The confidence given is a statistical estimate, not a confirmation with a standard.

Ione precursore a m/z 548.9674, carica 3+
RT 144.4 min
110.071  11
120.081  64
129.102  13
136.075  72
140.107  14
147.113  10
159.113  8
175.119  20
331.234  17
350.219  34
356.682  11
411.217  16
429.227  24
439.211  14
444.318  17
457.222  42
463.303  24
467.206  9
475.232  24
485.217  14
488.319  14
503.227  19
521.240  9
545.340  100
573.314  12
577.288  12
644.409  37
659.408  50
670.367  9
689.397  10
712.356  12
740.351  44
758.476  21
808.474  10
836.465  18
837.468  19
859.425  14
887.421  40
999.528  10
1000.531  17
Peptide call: SRFWYFVSQLK[+56.0262]K 90%
PTMs: propionylation on K11
Error: -1.2 ppm
Backbone bonds with an ion: 7 of 11
From protein: Large ribosomal subunit protein eL20 (RPL18A, Q02543)
Position in protein: 42-53
Protein's organism: Homo sapiens
Precursor neutral mass: 1643.880 Da
Fragment matches: 136.08 immonium Y | 120.08 immonium F | 659.41 y5 | 740.35 b5 | 887.42 b6 | 758.48 y6 | 444.32 y3 | 331.23 y2 | 859.43 a6 | 129.10 y1-H2O | 577.29 b4 | 712.36 a5 | 147.11 y1

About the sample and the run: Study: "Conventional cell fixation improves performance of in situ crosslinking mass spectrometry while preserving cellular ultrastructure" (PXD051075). Species listed for the study: Escherichia coli and Homo sapiens. The sample: strain: A549; material: cells; treatment: 4% formaldehyde fixation; dose: 1 mM labeling reagent; time: 30 min labeling; medium: Ham's F-12K with 10% FBS. Proteolysis: trypsin. Instrument: Orbitrap Eclipse; fragmentation: HCD.